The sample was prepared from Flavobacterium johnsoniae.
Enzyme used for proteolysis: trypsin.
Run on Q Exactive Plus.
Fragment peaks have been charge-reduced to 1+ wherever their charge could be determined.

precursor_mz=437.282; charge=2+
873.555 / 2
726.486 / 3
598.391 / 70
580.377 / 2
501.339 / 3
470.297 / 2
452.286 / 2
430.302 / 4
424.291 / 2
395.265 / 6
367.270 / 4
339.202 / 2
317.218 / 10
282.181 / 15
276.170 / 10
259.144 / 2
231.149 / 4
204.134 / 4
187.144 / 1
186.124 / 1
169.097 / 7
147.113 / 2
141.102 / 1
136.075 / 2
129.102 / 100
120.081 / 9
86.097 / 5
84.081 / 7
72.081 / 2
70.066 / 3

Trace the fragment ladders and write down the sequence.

The precursor at m/z 437.282, charge 2+, has a neutral mass of 872.549 Da.

From the C-terminus, the y series, with water plus one proton (19.018) as its origin:
y1 147.113: +128.095 = K
y2 204.134: +57.021 = G
y3 317.218: +113.084 = L/I
y4 430.302: +113.084 = L/I
y5 501.339: +71.037 = A
y6 598.391: +97.052 = P
y7 726.486: +128.095 = K
Remainder from the last y ion to MH+: 147.07 = F

For the matched peptide, FKPAILGK, the calculated mass is 872.548 Da. Telling L from I takes more than these masses.

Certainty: very strong
Annotated peaks: 70.066 immonium P | 84.081 immonium K-NH3 | 86.097 immonium L/I | 120.081 immonium F | 129.102 y1-H2O | 141.102 int PA-CO | 147.113 y1 | 169.097 int PA | 186.124 y2-H2O | 204.134 y2 | 259.144 b2-NH3 | 276.170 b2 | 282.181 int PAI | 317.218 y3 | 395.265 int PAIL | 430.302 y4 | 452.286 int PAILG | 501.339 y5 | 598.391 y6 | 726.486 y7 | 873.555 parent